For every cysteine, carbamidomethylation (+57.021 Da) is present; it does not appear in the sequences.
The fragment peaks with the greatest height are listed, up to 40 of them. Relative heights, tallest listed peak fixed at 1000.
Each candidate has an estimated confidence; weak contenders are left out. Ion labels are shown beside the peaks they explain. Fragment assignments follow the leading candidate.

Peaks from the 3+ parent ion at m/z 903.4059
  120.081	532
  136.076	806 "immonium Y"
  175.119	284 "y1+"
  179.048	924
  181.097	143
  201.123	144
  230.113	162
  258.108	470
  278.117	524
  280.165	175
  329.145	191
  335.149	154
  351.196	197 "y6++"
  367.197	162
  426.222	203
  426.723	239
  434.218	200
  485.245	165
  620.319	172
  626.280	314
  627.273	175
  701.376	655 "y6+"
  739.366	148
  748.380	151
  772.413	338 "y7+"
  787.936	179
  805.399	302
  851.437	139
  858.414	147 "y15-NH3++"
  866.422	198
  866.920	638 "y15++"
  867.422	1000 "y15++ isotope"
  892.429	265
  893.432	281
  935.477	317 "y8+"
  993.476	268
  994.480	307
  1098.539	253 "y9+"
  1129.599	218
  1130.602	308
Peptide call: QGDTEDAQMYTDVGVYYAPGCVLR - probable, 90%
Modified residues: only the fixed ones; Precursor mass error: +2.4 ppm; Matched intensity: 37%; Bond coverage: 6 of 23; Protein match: Delta(24)-sterol reductase (DIM, Q39085); Protein's organism: Arabidopsis thaliana

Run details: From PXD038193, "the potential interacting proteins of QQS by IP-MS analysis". The biological source of the sample is Arabidopsis thaliana. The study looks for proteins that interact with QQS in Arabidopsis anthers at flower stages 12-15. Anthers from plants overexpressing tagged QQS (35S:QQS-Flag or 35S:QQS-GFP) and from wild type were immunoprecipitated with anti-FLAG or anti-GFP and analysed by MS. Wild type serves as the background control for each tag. Anthers at flower stages 12-15 were collected; proteins were immunoprecipitated via the FLAG or GFP tag and analysed by LC-MS/MS on an LTQ instrument. Experimental condition: material: anthers; time: flower stage 12-15; genotype: wild type; extract: anti-FLAG immunoprecipitation. The proteins underwent trypsin digestion. Setup: LTQ, HCD.